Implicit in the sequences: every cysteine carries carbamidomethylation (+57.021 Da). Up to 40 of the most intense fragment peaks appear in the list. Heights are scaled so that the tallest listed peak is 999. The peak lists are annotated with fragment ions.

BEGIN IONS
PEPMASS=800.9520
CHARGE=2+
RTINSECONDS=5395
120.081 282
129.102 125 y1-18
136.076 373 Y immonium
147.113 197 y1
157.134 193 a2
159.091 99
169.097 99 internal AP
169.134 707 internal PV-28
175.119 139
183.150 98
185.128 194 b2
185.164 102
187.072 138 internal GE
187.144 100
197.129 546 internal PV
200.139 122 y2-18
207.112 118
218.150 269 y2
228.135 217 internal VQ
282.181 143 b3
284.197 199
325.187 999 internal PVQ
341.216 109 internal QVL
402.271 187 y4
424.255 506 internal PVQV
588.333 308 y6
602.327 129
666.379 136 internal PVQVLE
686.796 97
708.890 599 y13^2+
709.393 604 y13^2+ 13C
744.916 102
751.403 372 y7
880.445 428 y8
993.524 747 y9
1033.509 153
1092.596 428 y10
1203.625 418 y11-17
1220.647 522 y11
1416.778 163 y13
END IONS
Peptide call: LAPVQVLEYGEAIAK
Confidence: firm
Molecular formula: C74H121N17O22; Backbone bonds with an ion: 11 of 14; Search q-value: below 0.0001; Species: Mus musculus; Order not fixed by the main ion series: L1-A2, G10-E11, A12-I13

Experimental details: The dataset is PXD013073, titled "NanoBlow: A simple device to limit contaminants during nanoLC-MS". The material is from Mus musculus. Sample conditions: material: brain tryptic digest; dose: 100 ng peptide injected. Enzyme used for proteolysis: trypsin. How were the spectra acquired? On Q Exactive, using HCD.